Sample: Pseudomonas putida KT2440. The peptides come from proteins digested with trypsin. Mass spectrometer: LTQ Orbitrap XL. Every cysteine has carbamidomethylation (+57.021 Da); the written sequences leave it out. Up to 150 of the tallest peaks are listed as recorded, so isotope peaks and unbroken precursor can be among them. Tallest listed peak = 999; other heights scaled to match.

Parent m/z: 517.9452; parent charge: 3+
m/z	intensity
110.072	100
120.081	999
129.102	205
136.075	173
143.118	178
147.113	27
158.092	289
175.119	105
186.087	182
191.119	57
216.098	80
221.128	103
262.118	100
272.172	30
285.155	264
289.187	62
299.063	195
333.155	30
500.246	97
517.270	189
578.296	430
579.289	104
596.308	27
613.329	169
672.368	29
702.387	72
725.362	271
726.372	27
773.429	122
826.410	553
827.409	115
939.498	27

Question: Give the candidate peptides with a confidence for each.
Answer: NAVSQIITFGTMAAK
Est. probability: 0.99

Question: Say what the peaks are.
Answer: y_1 147.11, y_3 289.19, y_6 578.30, y_7 725.36, y_8 826.41, y_9 939.50, b_2 186.09, b_3 285.16, b_5 500.25, b_6 613.33, y_1-H2O 129.10, b_6-NH3 596.31, a_2 158.09, internal SQ 216.10, imm F 120.08, y_7 M+1 726.37, y_8 M+1 827.41

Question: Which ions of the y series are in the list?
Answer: y1, y3, y6, y7, y8 and y9.

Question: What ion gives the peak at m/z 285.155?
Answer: At m/z 285.155 the ion is b_3, which denotes the first 3 residues (NAV), charge 1+.

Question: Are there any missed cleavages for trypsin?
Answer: None.

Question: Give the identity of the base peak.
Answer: For m/z 120.081, the assignment is imm F: the immonium ion of phenylalanine.